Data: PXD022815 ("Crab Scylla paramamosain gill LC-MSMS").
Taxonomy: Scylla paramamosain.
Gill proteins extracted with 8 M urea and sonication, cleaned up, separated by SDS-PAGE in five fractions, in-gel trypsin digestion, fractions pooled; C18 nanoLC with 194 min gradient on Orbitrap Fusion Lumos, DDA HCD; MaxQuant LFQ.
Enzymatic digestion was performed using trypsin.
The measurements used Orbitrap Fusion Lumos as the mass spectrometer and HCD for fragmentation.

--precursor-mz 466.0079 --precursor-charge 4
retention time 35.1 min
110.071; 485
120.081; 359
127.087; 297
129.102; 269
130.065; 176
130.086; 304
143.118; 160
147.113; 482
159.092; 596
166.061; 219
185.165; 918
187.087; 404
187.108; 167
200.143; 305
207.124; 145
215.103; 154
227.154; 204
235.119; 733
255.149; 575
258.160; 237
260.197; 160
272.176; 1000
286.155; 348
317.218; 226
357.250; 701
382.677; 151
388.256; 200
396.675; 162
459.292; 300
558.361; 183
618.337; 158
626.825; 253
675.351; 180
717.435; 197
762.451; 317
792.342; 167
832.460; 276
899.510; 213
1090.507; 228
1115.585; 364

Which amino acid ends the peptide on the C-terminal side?
It is lysine (K).

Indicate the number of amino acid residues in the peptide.
Residue count: 17.

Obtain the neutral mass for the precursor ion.
1860.002 Da, obtained as 4 × (m/z − 1.00728).

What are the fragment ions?
| m/z | ion |
|---|---|
| 147.113 | y1 +K |
| 260.197 | y2 +I |
| 317.218 | y3 +G |
| 388.256 | y4 +A |
| 459.292 | y5 +A |
| 558.361 | y6 +V |
| 762.451 | y8 +GF |
| 899.510 | y9 +H |
| 1115.585 | y11 +SE |
| 626.825 | y12 2+ +H |
| 675.351 | y13 2+ +P |
| 129.102 | y1-H2O |
| 130.086 | y1-NH3 |
| 185.165 | a2 |
| 207.124 | int(PH-CO) |
| 235.119 | int(PH) |
| 258.160 | int(VW-CO) |
| 286.155 | int(VW) |
| 110.071 | imm. H |
| 120.081 | imm. F |
| 159.092 | imm. W |

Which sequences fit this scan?
LVWIPHSEHGFVAAGIK [secure]

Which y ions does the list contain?
y1, y2, y3, y4, y5, y6, y8, y9, y11, y12 and y13.

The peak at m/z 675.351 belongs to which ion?
m/z 675.351 corresponds to y13 2+, i.e. the last 13 residues (PHSEHGFVAAGIK), charge 2+.